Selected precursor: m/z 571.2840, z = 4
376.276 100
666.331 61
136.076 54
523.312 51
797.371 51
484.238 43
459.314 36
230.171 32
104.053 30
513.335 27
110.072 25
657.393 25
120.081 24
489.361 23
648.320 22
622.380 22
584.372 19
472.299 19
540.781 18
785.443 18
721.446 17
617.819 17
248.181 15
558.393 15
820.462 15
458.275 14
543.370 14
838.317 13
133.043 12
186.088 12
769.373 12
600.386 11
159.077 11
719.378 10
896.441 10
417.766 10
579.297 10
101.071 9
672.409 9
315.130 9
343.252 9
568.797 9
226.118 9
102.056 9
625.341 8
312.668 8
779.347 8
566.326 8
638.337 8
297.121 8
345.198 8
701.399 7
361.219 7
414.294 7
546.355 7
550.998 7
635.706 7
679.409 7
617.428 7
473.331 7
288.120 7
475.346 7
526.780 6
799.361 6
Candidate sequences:
* [+229.1629]-DFSSMVSAEEGQYVM[+15.9949]K[+229.1629], high
Mods: a TMT 6/10/11-plex tag on the N-terminus, oxidation on M15 and a TMT 6/10/11-plex tag on K16; Precursor mass error: +2.5 ppm; Explained intensity: 56%; Bond coverage: 9 of 15; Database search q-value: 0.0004; Measured neutral mass: 2281.107 Da; Residues whose order the peaks leave open: F2-S3, S7-Q12
Labelled peaks: {"y1": 376.276, "b4": 666.331, "Imm-Y": 136.076, "y2": 523.312, "b5": 797.371, "y2-64": 459.314, "intact tag": 230.171, "Imm-M": 104.053, "Imm-F": 120.081, "b4-18": 648.320, "y3": 622.380, "y4": 785.443, "y4-64": 721.446, "int. GQ": 186.088, "a5": 769.373, "int. SA": 159.077, "b6": 896.441, "b3": 579.297, "Imm-Q": 101.071, "int. EGQ": 315.130, "Imm-E": 102.056, "a4": 638.337, "int. EGQ-18": 297.121, "b1": 345.198, "int. SAE": 288.120}

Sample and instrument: Taxonomy: Rattus norvegicus. Conditions of this sample: material: adenohypophysis; multiplexed conditions: negative control and GnRH (gonadorelin) treated. The proteins underwent trypsin digestion. Tandem mass spectra were obtained on Q Exactive HF by means of HCD fragmentation.